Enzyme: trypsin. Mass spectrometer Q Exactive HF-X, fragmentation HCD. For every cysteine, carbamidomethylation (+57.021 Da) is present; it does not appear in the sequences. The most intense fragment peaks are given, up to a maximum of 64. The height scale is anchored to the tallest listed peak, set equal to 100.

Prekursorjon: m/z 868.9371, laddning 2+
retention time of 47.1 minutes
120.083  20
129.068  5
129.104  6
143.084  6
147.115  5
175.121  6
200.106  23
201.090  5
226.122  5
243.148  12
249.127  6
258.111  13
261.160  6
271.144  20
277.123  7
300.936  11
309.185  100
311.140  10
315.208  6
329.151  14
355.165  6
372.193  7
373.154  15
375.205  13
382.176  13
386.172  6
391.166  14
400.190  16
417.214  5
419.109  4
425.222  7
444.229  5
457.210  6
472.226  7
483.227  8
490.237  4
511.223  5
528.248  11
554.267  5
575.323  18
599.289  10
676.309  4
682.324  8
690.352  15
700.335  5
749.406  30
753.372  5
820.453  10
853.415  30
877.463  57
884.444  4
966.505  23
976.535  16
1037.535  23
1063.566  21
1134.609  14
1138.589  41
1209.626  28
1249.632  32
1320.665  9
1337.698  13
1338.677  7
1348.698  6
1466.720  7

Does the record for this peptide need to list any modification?
Negative.

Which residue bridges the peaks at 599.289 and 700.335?
A difference of 101.046 is observed; it matches threonine (T), residue mass 101.048.

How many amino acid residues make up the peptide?
Peptide length = 17 residues.

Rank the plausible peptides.
AAGAEQATALYDSLNNK (very high, 99%)

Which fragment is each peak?
mz,ion
147.12,y1
261.16,y2
375.21,y3
575.32,y5
690.35,y6
853.42,y7
966.51,y8
1037.54,y9
1138.59,y10
1209.63,y11
1337.70,y12
1466.72,y13
143.08,b2
200.11,b3
271.14,b4
400.19,b5
528.25,b6
599.29,b7
700.34,b8
129.10,y1-H2O
243.15,y2-H2O
1320.67,y12-NH3
382.18,b5-H2O
511.22,b6-NH3
682.32,b8-H2O
372.19,a5
258.11,int. GAE
311.14,int. AEQ-H2O
329.15,int. AEQ
386.17,int. GAEQ
Further peaks fit a co-eluting peptide: EFNVDASVGAPQVSYR (2+), giving y1 175.12, b2 277.12, b3 391.17, y3 425.22, b4 490.24, y6 749.41, y8 877.46, y9 976.54, y10 1063.57, y11 1134.61, y12 1249.63, y13 1348.70